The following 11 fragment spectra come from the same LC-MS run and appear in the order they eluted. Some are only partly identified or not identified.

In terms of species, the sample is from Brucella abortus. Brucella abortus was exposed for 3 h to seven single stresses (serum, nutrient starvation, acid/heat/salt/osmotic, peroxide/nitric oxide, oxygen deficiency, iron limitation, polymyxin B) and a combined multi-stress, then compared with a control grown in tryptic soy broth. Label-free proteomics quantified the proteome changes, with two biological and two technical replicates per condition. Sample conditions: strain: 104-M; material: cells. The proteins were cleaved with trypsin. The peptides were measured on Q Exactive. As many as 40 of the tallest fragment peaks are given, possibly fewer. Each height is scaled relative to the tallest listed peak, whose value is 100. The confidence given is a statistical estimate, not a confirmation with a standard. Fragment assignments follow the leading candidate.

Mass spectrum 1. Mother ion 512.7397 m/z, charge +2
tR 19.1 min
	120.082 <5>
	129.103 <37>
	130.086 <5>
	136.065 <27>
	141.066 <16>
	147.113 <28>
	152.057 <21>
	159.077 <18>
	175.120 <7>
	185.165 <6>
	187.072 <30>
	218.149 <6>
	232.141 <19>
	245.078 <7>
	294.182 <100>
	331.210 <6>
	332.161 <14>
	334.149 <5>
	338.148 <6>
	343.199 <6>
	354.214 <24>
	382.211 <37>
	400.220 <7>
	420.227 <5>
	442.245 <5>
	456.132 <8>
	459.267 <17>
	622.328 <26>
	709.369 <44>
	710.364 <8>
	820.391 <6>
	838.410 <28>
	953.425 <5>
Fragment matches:
175.120  y1 +R
232.141  y2 +G
331.210  y3 +V
459.267  y4 +Q
622.328  y5 +Y
709.369  y6 +S
838.410  y7 +E
953.425  y8 +D
187.072  b2 +AD
442.245  y4-NH3
820.391  y7-H2O
159.077  a2
Possible identities:
  ADESYQVGR (0.99)

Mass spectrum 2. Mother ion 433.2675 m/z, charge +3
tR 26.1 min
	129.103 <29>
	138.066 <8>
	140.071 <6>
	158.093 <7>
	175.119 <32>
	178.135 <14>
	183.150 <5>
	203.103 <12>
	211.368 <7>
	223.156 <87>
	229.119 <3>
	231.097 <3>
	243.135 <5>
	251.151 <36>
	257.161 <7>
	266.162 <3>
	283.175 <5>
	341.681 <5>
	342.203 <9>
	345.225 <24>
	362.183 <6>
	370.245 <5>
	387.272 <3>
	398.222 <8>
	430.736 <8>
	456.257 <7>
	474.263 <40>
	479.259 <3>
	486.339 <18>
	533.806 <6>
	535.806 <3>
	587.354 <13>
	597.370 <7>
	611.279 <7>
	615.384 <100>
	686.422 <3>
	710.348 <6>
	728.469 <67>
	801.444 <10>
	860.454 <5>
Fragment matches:
175.119  y1 +R
387.272  y3 +LV
158.093  y1-NH3
257.161  y2-NH3
370.245  y3-NH3
Possible identities:
  ALVALSDGLALVR (0.60)
Looks chimeric with: TEHKDVLEGIR, 3+, precursor 432.90. Ions: b2 231.097, y3 345.225, y5 587.354, b5 611.279, y6 686.422, b6 710.348, y7 801.444

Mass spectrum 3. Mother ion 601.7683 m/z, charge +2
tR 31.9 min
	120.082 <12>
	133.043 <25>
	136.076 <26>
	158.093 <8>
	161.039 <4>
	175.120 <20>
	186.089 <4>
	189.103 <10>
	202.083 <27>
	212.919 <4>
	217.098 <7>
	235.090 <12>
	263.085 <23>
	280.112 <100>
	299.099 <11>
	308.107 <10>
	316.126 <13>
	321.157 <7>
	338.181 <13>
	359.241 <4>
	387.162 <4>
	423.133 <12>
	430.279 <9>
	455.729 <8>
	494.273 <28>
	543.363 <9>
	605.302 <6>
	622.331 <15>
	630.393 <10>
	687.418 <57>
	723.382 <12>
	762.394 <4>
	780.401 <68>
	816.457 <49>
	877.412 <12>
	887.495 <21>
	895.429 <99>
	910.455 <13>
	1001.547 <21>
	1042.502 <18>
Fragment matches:
175.120  y1 +R
338.181  y2 +Y
494.273  y4 +GV
622.331  y5 +Q
723.382  y6 +T
780.401  y7 +G
895.429  y8 +D
1042.502  y9 +F
308.107  b2 +C[Carbamidomethyl]F
423.133  b3 +D
158.093  y1-NH3
321.157  y2-NH3
605.302  y5-NH3
762.394  y7-H2O
877.412  y8-H2O
133.043  a1
280.112  a2
186.089  QG internal
120.082  F immonium
136.076  Y immonium
Possible identities:
  C[Carbamidomethyl]FDGTQGVYR (0.99)

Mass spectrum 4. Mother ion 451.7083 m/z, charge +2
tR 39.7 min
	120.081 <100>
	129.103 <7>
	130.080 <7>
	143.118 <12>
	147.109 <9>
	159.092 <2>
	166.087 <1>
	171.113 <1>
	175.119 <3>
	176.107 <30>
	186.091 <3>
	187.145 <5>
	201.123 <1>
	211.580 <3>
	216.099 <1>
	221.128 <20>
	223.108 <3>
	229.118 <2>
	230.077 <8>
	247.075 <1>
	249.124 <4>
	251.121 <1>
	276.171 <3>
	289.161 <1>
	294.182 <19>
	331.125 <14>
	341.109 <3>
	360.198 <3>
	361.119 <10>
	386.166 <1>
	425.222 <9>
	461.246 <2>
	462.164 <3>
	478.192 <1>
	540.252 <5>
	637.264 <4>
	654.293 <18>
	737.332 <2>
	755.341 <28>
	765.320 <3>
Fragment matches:
294.182  y2 +FK
425.222  y3 +M
540.252  y4 +D
654.293  y5 +N
755.341  y6 +T
249.124  b2 +FT
478.192  b4 +ND
129.103  y1-H2O
276.171  y2-H2O
637.264  y5-NH3
737.332  y6-H2O
221.128  a2
216.099  TN internal
230.077  ND internal
247.075  DM internal
331.125  TND internal
361.119  NDM internal
462.164  TNDM internal
120.081  F immonium
Possible identities:
  FTNDMFK (0.99)

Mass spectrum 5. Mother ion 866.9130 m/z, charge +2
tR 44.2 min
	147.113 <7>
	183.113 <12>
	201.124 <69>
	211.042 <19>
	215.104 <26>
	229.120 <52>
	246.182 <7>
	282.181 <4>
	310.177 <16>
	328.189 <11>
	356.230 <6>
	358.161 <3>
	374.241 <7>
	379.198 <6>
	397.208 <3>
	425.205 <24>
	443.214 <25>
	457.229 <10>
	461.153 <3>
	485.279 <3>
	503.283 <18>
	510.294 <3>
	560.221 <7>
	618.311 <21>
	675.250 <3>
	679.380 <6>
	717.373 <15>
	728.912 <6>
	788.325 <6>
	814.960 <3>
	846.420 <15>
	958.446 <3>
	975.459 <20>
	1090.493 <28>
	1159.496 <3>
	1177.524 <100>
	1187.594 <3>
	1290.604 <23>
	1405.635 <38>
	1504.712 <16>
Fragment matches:
147.113  y1 +K
246.182  y2 +V
374.241  y3 +Q
503.283  y4 +E
618.311  y5 +D
717.373  y6 +V
846.420  y7 +E
975.459  y8 +E
1090.493  y9 +D
1177.524  y10 +S
1290.604  y11 +I
1405.635  y12 +D
1504.712  y13 +V
229.120  b2 +EV
328.189  b3 +V
443.214  b4 +D
356.230  y3-H2O
485.279  y4-H2O
958.446  y8-NH3
310.177  b3-H2O
425.205  b4-H2O
201.124  a2
215.104  VD internal
358.161  EEV internal
461.153  SDEE internal
Possible identities:
  EVVDISDEEVDEQVK (0.99)

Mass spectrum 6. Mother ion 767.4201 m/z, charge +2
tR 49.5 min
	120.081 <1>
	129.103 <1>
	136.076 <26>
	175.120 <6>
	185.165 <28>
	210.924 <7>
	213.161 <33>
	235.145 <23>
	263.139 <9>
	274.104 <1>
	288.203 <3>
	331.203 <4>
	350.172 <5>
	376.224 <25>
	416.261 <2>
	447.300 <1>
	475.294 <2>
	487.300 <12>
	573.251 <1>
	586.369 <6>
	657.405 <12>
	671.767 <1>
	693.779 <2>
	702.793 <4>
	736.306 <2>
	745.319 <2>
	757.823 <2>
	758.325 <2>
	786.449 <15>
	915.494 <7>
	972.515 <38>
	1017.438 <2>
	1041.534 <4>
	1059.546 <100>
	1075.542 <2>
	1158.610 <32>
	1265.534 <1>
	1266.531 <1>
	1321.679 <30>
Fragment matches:
175.120  y1 +R
288.203  y2 +I
416.261  y3 +Q
487.300  y4 +A
586.369  y5 +V
657.405  y6 +A
786.449  y7 +E
915.494  y8 +E
972.515  y9 +G
1059.546  y10 +S
1158.610  y11 +V
1321.679  y12 +Y
213.161  b2 +IV
376.224  b3 +Y
475.294  b4 +V
1041.534  y10-H2O
185.165  a2
447.300  a4
235.145  VY-CO internal
263.139  VY internal
274.104  SGE internal
350.172  YVS internal
136.076  Y immonium
Possible identities:
  IVYVSGEEAVAQIR (0.99)

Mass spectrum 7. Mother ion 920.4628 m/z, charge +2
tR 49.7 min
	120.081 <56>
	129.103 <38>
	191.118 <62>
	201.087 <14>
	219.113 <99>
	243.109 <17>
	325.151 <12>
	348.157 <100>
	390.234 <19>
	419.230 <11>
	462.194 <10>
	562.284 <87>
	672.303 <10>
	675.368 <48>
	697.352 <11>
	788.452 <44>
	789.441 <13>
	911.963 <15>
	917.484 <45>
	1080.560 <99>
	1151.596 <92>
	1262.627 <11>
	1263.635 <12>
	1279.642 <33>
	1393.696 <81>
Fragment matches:
390.234  y3 +KDK
562.284  y5 +GD
675.368  y6 +I
788.452  y7 +I
1080.560  y9 +YE
1151.596  y10 +A
1393.696  y12 +NQ
697.352  y12^2+
219.113  b2 +FA
348.157  b3 +E
129.103  y1-H2O
1262.627  y11-NH3
672.303  b6-NH3
191.118  a2
201.087  AE internal
243.109  NQ internal
120.081  F immonium
1263.635  y11-NH3 M+1
Possible identities:
  FAEVNQAYEIIGDKDK (0.99)

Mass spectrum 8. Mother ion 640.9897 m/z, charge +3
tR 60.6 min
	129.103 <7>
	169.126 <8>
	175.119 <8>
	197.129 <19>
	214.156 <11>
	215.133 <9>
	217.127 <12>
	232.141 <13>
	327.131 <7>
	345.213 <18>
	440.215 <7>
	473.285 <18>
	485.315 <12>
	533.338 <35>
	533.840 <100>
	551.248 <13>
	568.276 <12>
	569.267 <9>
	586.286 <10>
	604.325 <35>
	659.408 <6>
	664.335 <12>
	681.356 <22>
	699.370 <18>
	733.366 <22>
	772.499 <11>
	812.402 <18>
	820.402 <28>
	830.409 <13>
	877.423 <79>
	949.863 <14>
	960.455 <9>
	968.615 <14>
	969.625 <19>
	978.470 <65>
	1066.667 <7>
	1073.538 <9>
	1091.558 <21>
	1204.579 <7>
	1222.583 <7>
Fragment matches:
175.119  y1 +R
232.141  y2 +G
473.285  y4 +QL
604.325  y5 +M
733.366  y6 +E
820.402  y7 +S
877.423  y8 +G
978.470  y9 +T
1091.558  y10 +L
586.286  b6
699.370  b7 +I
830.409  b8 +M
960.455  y9-H2O
1073.538  y10-H2O
1204.579  y11-H2O
568.276  b6-H2O
681.356  b7-H2O
812.402  b8-H2O
214.156  a2
Possible identities:
  QLGGETIMLTGSEMQLGR (0.99)

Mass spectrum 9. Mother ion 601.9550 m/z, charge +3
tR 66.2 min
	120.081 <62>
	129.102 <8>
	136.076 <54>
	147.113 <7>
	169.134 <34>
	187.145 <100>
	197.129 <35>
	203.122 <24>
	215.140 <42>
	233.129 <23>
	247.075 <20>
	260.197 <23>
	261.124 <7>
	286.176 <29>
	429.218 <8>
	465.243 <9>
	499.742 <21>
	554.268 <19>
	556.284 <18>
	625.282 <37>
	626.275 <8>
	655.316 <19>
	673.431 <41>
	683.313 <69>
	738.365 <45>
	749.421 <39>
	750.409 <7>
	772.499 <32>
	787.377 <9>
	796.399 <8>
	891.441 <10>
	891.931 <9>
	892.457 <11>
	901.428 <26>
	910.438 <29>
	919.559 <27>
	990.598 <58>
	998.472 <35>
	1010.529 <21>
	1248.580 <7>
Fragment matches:
147.113  y1 +K
465.243  y4 +GNF
233.129  y4^2+
625.282  y5 +C[Carbamidomethyl]
738.365  y6 +L
901.428  y7 +Y
998.472  y8 +P
499.742  y8^2+
1248.580  y10 +YS
247.075  b2 +MD
556.284  b5 +IPV
129.102  y1-H2O
120.081  F immonium
136.076  Y immonium
Possible identities:
  MDIPVYSPYLC[Carbamidomethyl]GNFK (0.99)
Looks chimeric with: RPGADGEIGGFGGLFDLK, 3+, precursor 602.65. Ions: y2 260.197, b6 554.268, b7 683.313, y7 749.421, b8 796.399, b10 910.438, y10 1010.529

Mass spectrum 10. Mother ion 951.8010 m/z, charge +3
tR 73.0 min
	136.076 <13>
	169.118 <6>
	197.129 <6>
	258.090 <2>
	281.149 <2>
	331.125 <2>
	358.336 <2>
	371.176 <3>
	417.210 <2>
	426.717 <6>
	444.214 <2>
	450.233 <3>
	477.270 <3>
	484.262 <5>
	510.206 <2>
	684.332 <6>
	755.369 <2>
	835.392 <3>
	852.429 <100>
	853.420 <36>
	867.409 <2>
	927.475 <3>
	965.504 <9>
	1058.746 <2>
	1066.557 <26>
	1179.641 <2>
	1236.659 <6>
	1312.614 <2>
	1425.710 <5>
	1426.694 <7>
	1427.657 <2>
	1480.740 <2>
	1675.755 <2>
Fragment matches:
450.233  y4
684.332  y6 +SF
755.369  y7 +A
852.429  y8 +P
426.717  y8^2+
965.504  y9 +I
1066.557  y10 +T
1179.641  y11 +I
1236.659  y12 +G
444.214  b5
927.475  b9
835.392  y8-NH3
258.090  PC[Carbamidomethyl] internal
331.125  DGSA internal
371.176  PC[Carbamidomethyl]L internal
484.262  PC[Carbamidomethyl]LL internal
136.076  Y immonium
Possible identities:
  LDGSAPC[Carbamidomethyl]LLYGYGSYGITIPASFSTSR (0.90)

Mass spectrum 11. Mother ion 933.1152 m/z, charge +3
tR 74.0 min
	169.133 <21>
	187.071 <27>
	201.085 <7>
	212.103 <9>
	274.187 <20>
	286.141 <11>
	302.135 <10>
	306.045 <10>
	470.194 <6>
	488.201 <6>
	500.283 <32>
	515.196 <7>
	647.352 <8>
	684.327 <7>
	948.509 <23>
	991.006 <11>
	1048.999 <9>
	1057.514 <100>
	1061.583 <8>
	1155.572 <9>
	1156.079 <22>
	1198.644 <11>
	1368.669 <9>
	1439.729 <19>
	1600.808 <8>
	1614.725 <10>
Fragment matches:
274.187  y2 +VR
500.283  y4 +PE
647.352  y5 +F
948.509  y8 +STL
1061.583  y9 +L
1198.644  y10 +H
1057.514  y18^2+
1155.572  y20^2+ +PV
187.071  b2 +GE
286.141  b3 +V
488.201  b5 +SD
684.327  b7 +PV
1048.999  y18-NH3^2+
470.194  b5-H2O
212.103  PN internal
302.135  VSD internal
515.196  PNMGD internal
1156.079  y20^2+ M+1
Possible identities:
  GEVSDPVPNMGDWTNHLSTLFPEVR (0.90)